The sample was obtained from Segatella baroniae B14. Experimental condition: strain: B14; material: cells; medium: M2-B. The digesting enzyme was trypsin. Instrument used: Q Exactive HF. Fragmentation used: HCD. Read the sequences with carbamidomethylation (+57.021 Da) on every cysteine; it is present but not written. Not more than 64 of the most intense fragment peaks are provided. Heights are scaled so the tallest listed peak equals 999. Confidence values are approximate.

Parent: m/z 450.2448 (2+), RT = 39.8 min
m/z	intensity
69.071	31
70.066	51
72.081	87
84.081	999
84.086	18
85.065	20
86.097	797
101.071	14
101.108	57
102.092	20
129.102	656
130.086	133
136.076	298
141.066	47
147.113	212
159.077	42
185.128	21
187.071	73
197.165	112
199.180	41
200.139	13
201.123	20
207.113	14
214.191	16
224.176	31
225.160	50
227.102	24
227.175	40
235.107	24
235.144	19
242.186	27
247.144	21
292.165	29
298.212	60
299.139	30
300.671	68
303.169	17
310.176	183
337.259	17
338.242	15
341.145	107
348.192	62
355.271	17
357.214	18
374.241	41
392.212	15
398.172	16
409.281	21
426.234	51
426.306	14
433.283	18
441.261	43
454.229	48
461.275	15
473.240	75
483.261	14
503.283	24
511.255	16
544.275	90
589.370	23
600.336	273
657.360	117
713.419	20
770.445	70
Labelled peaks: 147.113: y1 | 374.241: y3 | 503.283: y4 | 600.336: y5 | 300.671: y5++ | 713.419: y6 | 357.214: y6++ | 187.071: b2 | 129.102: y1-H2O | 130.086: y1-NH3 | 159.077: a2 | 341.145: internal PEN | 454.229: internal IPEN | 70.066: Imm-P | 84.081: Imm-K-NH3 | 86.097: Imm-L/I | 101.108: Imm-K
First choice: ADIPENIK - 99%
Modifications: none; Formula: C39H66N10O14; Theoretical neutral mass: 898.4760 Da; From protein: Small ribosomal subunit protein uS4 (rpsD, D8E035)
Further peaks fit a co-eluting peptide: KLIAYYK [z=2] - 242.186: b2 | 310.176: y2 | 355.271: b3 | 426.306: b4 | 473.240: y3 | 544.275: y4 | 589.370: b5 | 657.360: y5 | 770.445: y6